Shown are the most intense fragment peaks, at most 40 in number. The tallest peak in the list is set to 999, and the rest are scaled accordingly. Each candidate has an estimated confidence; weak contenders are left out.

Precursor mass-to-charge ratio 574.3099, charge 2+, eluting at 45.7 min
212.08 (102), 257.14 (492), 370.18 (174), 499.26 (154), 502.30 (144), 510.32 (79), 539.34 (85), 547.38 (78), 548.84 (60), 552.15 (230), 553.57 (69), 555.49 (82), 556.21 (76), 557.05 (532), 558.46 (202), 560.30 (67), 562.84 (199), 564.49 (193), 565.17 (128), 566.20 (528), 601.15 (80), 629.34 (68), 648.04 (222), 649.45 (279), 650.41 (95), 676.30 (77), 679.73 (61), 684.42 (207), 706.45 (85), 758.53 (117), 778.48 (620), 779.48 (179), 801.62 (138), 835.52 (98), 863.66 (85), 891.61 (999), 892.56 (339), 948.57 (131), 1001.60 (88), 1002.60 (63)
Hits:
  (+57.02)-AQLEFNQIK [85%]
Mods: carbamidomethylation on the N-terminus | Theoretical neutral mass: 1146.6033 Da | Precursor error: +1.7 ppm | Cleavages seen: 5 of 8 | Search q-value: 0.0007 | Stretches of unproven order: N6-K9
Assigned peaks: {"891.61": "y7", "778.48": "y6", "566.20": "precursor-17^2", "257.14": "b2", "892.56": "y7+i", "649.45": "y5", "779.48": "y6+i", "370.18": "b3", "499.26": "b4", "502.30": "y4", "565.17": "precursor-18^2", "650.41": "y5+i", "1001.60": "b8 or y8-18", "510.32": "y8^2", "629.34": "b5-17"}

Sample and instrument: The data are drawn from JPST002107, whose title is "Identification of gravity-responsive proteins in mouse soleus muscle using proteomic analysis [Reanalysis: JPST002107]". Taxon: Mus musculus. The digestion used trypsin. Mass spectrometer: LTQ Orbitrap Elite. Fragmentation method: CID. Fragment tolerance: 0.5 m/z.